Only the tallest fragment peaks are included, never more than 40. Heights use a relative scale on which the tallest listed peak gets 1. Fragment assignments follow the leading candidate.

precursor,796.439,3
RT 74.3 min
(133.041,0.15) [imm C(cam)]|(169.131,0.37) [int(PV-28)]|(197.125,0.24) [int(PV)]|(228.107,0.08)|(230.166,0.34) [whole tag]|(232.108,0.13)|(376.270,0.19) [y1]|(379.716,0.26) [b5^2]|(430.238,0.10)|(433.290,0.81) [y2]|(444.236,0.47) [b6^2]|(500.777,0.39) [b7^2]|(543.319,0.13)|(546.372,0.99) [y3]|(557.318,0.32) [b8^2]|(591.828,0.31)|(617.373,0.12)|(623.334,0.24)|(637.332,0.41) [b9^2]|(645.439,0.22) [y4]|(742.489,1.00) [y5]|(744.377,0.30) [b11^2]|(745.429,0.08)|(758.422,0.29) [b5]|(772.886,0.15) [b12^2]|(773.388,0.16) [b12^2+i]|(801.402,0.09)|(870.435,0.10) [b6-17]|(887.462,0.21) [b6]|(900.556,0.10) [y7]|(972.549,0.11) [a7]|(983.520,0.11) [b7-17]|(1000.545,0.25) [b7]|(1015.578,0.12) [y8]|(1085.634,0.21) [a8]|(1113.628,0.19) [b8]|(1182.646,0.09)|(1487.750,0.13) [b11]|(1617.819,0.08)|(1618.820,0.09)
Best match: [TMT6plex]-LRSGDELIC[Carbamidomethyl]VDGTPVIGK[TMT6plex]
P(correct): 0.99
Close rivals: nothing close
Modifications: a TMT 6/10/11-plex tag on the N-terminus, carbamidomethylation on C9 and a TMT 6/10/11-plex tag on K18; Formula: C98[13C]8H181N25[15N]2O32S; Monoisotopic mass: 2386.3296 Da; Share of listed intensity explained: 85%; Stretches of unproven order: L1-D5

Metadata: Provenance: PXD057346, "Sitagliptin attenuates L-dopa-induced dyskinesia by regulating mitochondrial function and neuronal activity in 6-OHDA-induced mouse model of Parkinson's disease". The analysed material came from Mus musculus. Sample conditions: run type: fraction series; material: striatum; mixed conditions: vehicle + L-dopa and sitagliptin + L-dopa; fraction: fraction 03. For digestion, trypsin was used. Recorded with HCD fragmentation (instrument: Orbitrap Exploris 240).